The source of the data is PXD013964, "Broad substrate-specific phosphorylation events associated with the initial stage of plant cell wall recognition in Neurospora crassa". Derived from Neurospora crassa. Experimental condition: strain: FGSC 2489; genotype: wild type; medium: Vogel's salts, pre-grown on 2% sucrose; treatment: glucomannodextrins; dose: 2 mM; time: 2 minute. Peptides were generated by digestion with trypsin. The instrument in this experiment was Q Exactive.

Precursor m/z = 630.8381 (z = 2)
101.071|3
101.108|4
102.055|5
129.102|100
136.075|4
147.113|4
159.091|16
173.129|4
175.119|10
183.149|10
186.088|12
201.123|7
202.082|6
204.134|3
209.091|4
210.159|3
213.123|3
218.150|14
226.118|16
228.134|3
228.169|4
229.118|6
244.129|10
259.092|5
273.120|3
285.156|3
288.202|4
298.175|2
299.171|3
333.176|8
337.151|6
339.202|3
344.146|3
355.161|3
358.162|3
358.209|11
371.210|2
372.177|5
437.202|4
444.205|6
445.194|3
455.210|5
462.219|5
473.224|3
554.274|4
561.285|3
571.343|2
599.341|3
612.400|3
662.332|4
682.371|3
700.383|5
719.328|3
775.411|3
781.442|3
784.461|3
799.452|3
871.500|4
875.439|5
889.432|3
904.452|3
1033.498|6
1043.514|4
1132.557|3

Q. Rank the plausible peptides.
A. {"KVEELTVEDKA": 0.99}

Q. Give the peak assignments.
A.
ion	m/z
a1	101.108
Imm-E	102.055
y2-NH3	201.123
b2-H2O	210.159
y2	218.150
b2	228.169
y3	333.176
b3-H2O	339.202
internal-VED	344.146
internal-EEL	372.177
y4-H2O	444.205
y4-NH3	445.194
y4	462.219
internal-EELT	473.224
y5	561.285
a5	571.343
b5	599.341
y6	662.332
b6-H2O	682.371
b6	700.383
y7	775.411
b7-H2O	781.442
b7	799.452
y8	904.452
y9	1033.498
b9	1043.514
y10	1132.557

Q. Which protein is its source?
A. precorrin-2 dehydrogenase (NCU07585, Q7SBH1), residues 268 to 278.

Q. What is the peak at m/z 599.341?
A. Peak at m/z 599.341, assigned b5: the first 5 residues (KVEEL), charge 1+.